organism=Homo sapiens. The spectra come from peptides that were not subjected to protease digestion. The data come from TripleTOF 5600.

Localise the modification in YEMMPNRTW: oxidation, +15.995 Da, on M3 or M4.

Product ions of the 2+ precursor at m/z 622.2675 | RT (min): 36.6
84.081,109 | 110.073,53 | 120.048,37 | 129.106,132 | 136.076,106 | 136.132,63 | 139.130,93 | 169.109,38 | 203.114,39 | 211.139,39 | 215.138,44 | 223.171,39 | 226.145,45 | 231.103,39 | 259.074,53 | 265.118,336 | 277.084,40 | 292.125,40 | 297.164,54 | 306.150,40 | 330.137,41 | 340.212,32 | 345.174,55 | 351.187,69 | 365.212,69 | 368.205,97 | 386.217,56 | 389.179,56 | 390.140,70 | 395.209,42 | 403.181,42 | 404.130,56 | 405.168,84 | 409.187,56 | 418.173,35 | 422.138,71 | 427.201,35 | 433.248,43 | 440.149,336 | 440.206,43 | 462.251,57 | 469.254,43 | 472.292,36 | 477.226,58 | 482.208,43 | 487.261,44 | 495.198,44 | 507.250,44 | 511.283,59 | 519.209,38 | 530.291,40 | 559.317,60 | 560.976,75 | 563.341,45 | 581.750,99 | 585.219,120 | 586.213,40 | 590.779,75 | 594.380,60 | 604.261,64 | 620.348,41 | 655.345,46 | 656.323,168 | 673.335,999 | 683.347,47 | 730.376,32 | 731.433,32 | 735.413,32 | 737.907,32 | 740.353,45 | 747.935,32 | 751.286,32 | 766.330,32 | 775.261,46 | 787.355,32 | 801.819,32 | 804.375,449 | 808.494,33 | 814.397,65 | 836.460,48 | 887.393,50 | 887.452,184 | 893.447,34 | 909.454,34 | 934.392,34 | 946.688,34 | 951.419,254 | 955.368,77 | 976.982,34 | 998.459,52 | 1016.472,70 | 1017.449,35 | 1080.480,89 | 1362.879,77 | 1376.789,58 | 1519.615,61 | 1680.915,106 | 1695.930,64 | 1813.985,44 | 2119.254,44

The modified site is M3, giving YEM(ox)MPNRTW. Ion evidence (b3 at 440.149 and y6 at 804.375) fits M3, not M4.

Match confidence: very high
Fragment matches: 306.15 = y2, 462.25 = y3, 673.34 = y5, 804.38 = y6, 951.42 = y7, 1080.48 = y8, 440.15 = b3, 656.32 = y5-17, 787.36 = y6-17, 934.39 = y7-17, 422.14 = b3-18, 265.12 = a2, 368.21 = int PNR, 469.25 = int PNRT, 136.08 = Imm-Y